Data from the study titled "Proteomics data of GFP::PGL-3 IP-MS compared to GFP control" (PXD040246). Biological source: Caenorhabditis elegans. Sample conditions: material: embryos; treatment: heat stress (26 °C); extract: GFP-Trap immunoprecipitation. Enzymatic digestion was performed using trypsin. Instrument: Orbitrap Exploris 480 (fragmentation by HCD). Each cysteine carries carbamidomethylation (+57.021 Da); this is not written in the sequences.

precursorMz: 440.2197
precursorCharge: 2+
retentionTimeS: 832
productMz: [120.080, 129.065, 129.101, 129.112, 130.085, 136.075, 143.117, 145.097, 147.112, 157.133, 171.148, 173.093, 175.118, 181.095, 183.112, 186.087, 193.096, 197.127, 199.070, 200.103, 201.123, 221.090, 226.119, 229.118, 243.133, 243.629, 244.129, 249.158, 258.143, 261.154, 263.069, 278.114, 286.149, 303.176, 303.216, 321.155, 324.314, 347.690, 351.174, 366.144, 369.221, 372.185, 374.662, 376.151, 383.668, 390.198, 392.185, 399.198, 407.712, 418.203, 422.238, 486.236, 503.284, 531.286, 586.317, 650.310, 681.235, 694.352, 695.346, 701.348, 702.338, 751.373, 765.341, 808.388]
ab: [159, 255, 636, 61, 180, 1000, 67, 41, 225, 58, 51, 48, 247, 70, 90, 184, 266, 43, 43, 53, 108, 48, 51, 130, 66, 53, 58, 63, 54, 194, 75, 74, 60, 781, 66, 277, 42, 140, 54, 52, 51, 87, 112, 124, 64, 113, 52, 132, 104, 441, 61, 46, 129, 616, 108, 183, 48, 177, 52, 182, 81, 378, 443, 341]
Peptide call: AGGYIDQR
Certainty: very high
Could also be: none found
Modifications: none
Elemental formula: C37H58N12O13
Calculated monoisotopic mass: 878.4246 Da
Mass error: +0.2 ppm
Explained intensity: 50%
Bond coverage: 7 of 7
Source protein: DNA-directed RNA polymerase subunit (rpoa-1, G5ED21)
Protein positions: 983-990
Order not shown by the fragments: none
Interpreted peaks: 175.118 y1+; 303.176 y2+; 418.203 y3+; 531.286 y4+; 694.352 y5+; 751.373 y6+; 808.388 y7+; 129.065 b2+; 186.087 b3+; 286.149 y2-NH3+; 193.096 internal-GY-CO; 201.123 internal-ID-CO; 221.090 internal-GY; 229.118 internal-ID; 278.114 internal-GGY; 129.112 immonium R; 136.075 immonium Y